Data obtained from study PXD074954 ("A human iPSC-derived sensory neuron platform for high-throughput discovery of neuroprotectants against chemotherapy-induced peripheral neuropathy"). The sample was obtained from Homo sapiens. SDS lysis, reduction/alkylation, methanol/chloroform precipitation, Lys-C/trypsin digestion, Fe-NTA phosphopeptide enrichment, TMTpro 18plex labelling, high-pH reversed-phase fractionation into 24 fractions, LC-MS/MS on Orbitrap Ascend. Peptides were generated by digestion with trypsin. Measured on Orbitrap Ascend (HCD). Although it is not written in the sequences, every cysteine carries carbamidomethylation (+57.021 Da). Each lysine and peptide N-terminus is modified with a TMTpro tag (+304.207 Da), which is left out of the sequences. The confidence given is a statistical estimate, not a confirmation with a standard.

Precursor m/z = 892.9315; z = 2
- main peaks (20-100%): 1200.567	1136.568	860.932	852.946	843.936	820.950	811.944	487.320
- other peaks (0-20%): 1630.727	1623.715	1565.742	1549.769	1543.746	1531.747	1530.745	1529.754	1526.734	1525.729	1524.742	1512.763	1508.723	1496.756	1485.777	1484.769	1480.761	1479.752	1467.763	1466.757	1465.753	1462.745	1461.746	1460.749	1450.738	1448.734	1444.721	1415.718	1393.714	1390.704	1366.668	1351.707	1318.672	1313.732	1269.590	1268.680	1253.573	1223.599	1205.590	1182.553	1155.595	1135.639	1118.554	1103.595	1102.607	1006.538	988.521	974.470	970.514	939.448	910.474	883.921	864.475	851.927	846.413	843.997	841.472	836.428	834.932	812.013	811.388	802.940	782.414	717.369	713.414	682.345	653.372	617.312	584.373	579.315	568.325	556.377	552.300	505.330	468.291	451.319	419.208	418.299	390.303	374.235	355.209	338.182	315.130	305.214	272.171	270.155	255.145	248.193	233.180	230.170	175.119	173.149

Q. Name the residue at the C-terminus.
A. Arginine (R)

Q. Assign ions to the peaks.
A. 175.119 y1, 272.171 y2, 419.208 y3, 717.369 y6, 846.413 y7, 974.470 y8, 1200.567 y10, 418.299 b1, 682.345 b3, 811.388 b4, 939.448 b5, 1253.573 b8, 1366.668 b9, 255.145 y2-NH3, 355.209 y3-CH4SO, 468.291 y4-CH4SO, 653.372 y6-CH4SO, 782.414 y7-CH4SO, 910.474 y8-CH4SO, 1136.568 y10-CH4SO, 1182.553 y10-H2O, 1269.590 y11-H3PO4, 487.320 b2-H3PO4, 584.373 b3-H3PO4, 713.414 b4-H3PO4, 841.472 b5-H3PO4, 970.514 b6-H3PO4, 1155.595 b8-H3PO4, 1268.680 b9-H3PO4, 1415.718 b10-H3PO4, 1512.763 b11-H3PO4, 390.303 a1, 843.936 precursor-H3PO4++, 860.932 precursor-CH4SO++, 883.921 precursor-H2O++, 315.130 internal-QEG, 305.214 tag ion

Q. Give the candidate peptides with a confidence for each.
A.
#1 LS(+79.97)PEQEGQLM(+15.99)PR | 0.99

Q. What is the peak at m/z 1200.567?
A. m/z 1200.567 is y10: the last 10 residues (PEQEGQLMPR), charge 1+.

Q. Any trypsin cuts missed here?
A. Missed sites: 0.